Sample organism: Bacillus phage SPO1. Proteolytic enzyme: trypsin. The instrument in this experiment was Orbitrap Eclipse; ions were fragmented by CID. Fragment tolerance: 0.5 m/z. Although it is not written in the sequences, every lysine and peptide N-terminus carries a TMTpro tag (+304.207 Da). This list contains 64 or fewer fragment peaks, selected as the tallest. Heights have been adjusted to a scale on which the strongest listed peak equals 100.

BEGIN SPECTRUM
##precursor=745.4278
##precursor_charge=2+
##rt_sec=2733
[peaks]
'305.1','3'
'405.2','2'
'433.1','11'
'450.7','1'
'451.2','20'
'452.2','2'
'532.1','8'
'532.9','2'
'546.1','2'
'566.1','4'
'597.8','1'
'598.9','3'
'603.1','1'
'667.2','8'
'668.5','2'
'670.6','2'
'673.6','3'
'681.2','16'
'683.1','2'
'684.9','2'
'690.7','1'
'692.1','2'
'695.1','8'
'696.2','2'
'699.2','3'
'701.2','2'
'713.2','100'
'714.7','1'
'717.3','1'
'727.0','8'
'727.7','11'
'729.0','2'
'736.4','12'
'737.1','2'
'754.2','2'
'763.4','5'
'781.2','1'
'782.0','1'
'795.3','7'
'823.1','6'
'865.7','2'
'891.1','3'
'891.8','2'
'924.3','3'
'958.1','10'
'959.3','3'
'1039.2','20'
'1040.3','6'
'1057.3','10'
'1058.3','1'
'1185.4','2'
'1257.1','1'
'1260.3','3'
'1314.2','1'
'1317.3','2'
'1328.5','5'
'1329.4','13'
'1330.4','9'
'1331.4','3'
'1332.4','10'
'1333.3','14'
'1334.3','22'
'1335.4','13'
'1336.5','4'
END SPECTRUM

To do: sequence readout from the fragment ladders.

The neutral mass of the precursor (m/z 745.4278, 2+) is 1488.841 Da.

Here is the y series, read from the C-terminus and starting from water plus a proton (19.018):
y1 451.2: +432.2 = K(+304.21)
y2 566.1: +114.9 = D
y ion 958.1: +392.0 = a gap, not read here
y ion 1057.3: +99.2 = V
Final y -> MH+: 432.5 = Q with the terminal +304.21

Take a proton (1.007) as the start and read the b series from the N-terminus:
b1 433.1: +432.1 = Q with the terminal +304.21
b2 532.1: +99.0 = V
b3 695.1: +163.0 = Y
b4 823.1: +128.0 = Q
b5 924.3: +101.2 = T
b6 1039.2: +114.9 = D
Last b ion to MH+ minus water: 432.6 = K(+304.21)

Match: QVYQTDK, calculated mass 1488.843 Da.

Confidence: 99%
Peak identities:
mz,ion
451.2,y1
566.1,y2
958.1,y5
1057.3,y6
433.1,b1
532.1,b2
695.1,b3
823.1,b4
924.3,b5
1039.2,b6
405.2,a1
736.4,precursor-18(2+)
452.2,y1 M+1
696.2,b3 M+1
959.3,y5 M+1
1058.3,y6 M+1